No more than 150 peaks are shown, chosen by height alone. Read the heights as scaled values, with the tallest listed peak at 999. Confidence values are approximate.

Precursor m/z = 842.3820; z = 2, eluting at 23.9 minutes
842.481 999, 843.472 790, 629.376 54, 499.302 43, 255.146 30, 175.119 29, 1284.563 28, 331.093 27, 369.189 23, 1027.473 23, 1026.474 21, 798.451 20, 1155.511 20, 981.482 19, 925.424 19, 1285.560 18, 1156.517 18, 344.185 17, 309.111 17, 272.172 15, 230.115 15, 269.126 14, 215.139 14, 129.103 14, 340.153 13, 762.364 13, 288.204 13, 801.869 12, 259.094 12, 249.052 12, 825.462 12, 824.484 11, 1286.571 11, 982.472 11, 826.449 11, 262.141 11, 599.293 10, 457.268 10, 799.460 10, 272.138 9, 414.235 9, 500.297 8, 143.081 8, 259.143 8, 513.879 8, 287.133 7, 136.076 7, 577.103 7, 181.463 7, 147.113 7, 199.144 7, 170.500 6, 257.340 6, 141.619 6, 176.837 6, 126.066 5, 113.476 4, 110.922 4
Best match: AAGSLEETYYGEHTR, probability 99%
Elemental formula: C72H106N20O27
Calculated monoisotopic mass: 1682.7536 Da
Precursor mass error: -2.5 ppm
Share of listed intensity explained: 10%
Bond coverage: 9 of 14
Source protein: LD10016p (Dmel\CG2004, Q9W3C3)
Protein's organism: Drosophila melanogaster
Peaks accounted for: 175.119 [y1] | 599.293 [y5] | 762.364 [y6] | 925.424 [y7] | 1026.474 [y8] | 1155.511 [y9] | 1284.563 [y10] | 143.081 [b2] | 287.133 [b4] | 259.143 [y2-NH3] | 269.126 [b4-H2O] | 136.076 [immonium Y] | 1027.473 [y8 isotope] | 1156.517 [y9 isotope] | 1285.560 [y10 isotope] | 1286.571 [y10 2nd isotope]

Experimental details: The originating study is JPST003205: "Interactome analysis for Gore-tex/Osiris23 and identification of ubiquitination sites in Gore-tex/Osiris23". Sample organism: Drosophila melanogaster. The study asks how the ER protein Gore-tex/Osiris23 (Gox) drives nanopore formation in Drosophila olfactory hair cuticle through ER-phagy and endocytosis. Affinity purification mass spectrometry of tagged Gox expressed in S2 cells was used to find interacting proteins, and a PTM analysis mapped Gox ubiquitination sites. Sample details: strain: Schneider 2 (S2) cells; material: cultured cells; medium: Sf-900II serum-free medium. Digested with trypsin.